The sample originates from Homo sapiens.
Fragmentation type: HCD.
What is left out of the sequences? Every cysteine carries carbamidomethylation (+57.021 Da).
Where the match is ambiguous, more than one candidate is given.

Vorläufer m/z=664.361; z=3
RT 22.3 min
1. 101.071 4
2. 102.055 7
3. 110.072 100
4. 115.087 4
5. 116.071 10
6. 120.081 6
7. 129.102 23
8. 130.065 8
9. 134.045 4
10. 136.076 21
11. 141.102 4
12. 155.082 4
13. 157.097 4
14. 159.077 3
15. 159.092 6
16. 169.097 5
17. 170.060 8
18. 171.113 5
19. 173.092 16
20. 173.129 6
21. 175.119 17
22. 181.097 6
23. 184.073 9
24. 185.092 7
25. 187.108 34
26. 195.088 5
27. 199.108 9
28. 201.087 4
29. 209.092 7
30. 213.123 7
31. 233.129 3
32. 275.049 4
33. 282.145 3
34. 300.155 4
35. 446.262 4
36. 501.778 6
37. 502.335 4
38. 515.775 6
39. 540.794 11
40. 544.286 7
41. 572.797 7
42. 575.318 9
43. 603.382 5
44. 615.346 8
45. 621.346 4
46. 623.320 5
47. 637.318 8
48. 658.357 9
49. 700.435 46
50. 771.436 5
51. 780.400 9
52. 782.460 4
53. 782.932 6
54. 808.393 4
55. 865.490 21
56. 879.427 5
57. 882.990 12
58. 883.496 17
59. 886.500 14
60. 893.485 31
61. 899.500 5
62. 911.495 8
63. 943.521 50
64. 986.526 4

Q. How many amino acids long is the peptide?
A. The peptide is 19 residues long.

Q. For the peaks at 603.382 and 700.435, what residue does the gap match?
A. That is a gap of 97.053, so it matches proline (P) (residue mass 97.053).

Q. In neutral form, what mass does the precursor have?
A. The calculation (m/z − 1.00728) × 3 returns 1990.061 Da.

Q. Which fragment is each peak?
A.
m/z 175.12: y1
m/z 502.34: y4
m/z 603.38: y5
m/z 700.44: y6
m/z 886.50: y8
m/z 943.52: y9
m/z 540.79: y10++
m/z 782.93: y15++
m/z 882.99: y17++
m/z 621.35: y18+++
m/z 911.50: b9
m/z 209.09: b2-H2O
m/z 623.32: b6-NH3
m/z 780.40: b8-H2O
m/z 893.49: b9-H2O
m/z 515.78: b10-H2O++
m/z 544.29: b11-H2O++
m/z 572.80: b12-H2O++
m/z 637.32: b13-H2O++
m/z 102.06: a1
m/z 199.11: a2
m/z 883.50: a9
m/z 658.36: parent-H2O+++
m/z 157.10: PS-CO internal
m/z 159.08: AS internal
m/z 171.11: IG internal
m/z 185.09: PS internal
m/z 195.09: HG internal
m/z 282.15: PTT-H2O internal
m/z 300.16: PTT internal
m/z 110.07: imm. H

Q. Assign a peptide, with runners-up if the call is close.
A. EPSIGRASLHGGEPTTIIR [secure, 99%]